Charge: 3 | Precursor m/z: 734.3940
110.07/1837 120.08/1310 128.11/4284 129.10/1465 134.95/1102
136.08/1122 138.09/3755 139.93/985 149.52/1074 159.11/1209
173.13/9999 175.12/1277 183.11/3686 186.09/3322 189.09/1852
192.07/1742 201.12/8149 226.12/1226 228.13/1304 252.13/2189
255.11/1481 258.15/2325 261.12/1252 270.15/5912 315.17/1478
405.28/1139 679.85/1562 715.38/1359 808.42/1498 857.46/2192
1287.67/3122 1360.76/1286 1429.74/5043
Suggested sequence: VTSLNASVAAGLLM[Oxidation]YEVYRK - 90%
PTMs: oxidation on M14
Elemental formula: C98H161N25O30S
Share of listed intensity explained: 65%
Bonds covered: 6 of 19
Species: Bacillus subtilis
Precursor neutral mass: 2200.160 Da
Explained peaks:
y1-H2O: 129.10
imm. Y: 136.08
a2: 173.13
b2-H2O: 183.11
internal-NA: 186.09
internal-TS: 189.09
b2: 201.12
internal-LN: 228.13
internal-ASV: 258.15
b3-H2O: 270.15
y11²⁺: 679.85
y12²⁺: 715.38
y14²⁺: 808.42
y6: 857.46
y10: 1287.67
y12: 1429.74

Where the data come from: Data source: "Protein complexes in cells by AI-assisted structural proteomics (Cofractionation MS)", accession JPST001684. Origin (species): Bacillus subtilis subsp. subtilis str. 168. Sample conditions: strain: 168. The digest was prepared with trypsin. The measurements were made on Q Exactive.